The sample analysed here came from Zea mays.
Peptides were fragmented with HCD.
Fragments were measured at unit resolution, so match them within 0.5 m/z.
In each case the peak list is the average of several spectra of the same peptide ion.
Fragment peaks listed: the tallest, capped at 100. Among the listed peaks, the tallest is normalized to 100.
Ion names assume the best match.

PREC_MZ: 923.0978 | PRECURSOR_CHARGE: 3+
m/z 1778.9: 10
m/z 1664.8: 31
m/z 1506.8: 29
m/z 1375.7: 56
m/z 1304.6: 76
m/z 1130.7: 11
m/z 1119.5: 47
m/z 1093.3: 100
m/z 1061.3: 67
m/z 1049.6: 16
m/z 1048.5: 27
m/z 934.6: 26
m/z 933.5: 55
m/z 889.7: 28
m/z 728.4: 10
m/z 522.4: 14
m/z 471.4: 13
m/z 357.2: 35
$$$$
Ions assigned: 1093.3 [y19 2+] | 1304.6 [y11] | 1375.7 [y12] | 933.5 [y6] | 1119.5 [y8] | 1664.8 [y15] | 1506.8 [y13] | 889.7 [y16 2+] | 1048.5 [y7] | 934.6 [y6 M+1] | 1049.6 [y7 M+1]
Top candidate: IIEINPYM(ox)LGTMAGGAADC(cam)QFWHR
Match confidence: 0.90
Modified residues: oxidation on M8 and carbamidomethylation on C19; Chemical formula: C122H183N33O35S3; Bonds covered: 9 of 23; Stretches of unproven order: I1-N5, P6-M8, G10-T11, G14-A16, C19-R24